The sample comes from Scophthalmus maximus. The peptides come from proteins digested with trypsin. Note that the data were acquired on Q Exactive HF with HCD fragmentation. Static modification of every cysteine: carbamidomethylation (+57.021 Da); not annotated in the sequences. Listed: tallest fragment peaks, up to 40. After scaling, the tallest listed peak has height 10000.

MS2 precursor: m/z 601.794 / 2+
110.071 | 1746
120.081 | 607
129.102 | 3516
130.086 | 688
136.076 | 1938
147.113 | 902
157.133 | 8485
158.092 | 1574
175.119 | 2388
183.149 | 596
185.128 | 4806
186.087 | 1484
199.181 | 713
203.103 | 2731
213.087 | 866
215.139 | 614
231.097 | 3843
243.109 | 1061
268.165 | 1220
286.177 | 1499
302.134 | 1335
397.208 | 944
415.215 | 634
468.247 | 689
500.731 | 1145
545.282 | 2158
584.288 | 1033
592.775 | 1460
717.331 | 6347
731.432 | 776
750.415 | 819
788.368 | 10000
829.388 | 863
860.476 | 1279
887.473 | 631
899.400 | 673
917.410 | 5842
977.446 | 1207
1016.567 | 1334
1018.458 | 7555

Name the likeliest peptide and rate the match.
1. ALTEADGPSWR [0.99]

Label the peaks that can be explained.
175.12 = y1 | 545.28 = y4 | 717.33 = y6 | 788.37 = y7 | 917.41 = y8 | 1018.46 = y9 | 185.13 = b2 | 286.18 = b3 | 415.22 = b4 | 158.09 = y1-NH3 | 584.29 = y5-H2O | 899.40 = y8-H2O | 500.73 = y9-H2O 2+ | 268.17 = b3-H2O | 397.21 = b4-H2O | 468.25 = b5-H2O | 157.13 = a2 | 203.10 = TE-CO internal | 213.09 = TE-H2O internal | 215.14 = LT internal | 231.10 = TE internal | 302.13 = TEA internal